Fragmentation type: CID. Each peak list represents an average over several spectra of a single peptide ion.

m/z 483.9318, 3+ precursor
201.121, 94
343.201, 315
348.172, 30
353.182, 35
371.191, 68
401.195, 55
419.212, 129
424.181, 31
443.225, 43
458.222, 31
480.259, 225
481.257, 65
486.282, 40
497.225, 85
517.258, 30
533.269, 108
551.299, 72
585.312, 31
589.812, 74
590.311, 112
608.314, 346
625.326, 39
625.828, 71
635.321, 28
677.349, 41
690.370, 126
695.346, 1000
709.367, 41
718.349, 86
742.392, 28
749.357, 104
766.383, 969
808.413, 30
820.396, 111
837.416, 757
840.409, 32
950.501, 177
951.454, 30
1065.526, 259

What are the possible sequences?
VTALDLAASGAHPAR
Probability correct: 99%
Close rivals: nothing close

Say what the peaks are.
b2+: 201.121
y3+: 343.201
y7++: 348.172
int(DLAA): 371.191
int(TALD): 401.195
y9++: 419.212
y4+: 480.259
y4+ iso1: 481.257
y11++: 533.269
y5+: 551.299
y12++: 589.812
y6+: 608.314
y13++: 625.326
y7-H2O+: 677.349
y7+: 695.346
y8-NH3+: 749.357
y8+: 766.383
y9-NH3+: 820.396
y9+: 837.416
y10+: 950.501
y11+: 1065.526

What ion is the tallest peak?
m/z 695.346 is assigned as y7+, that is, the last 7 residues (SGAHPAR), charge 1+.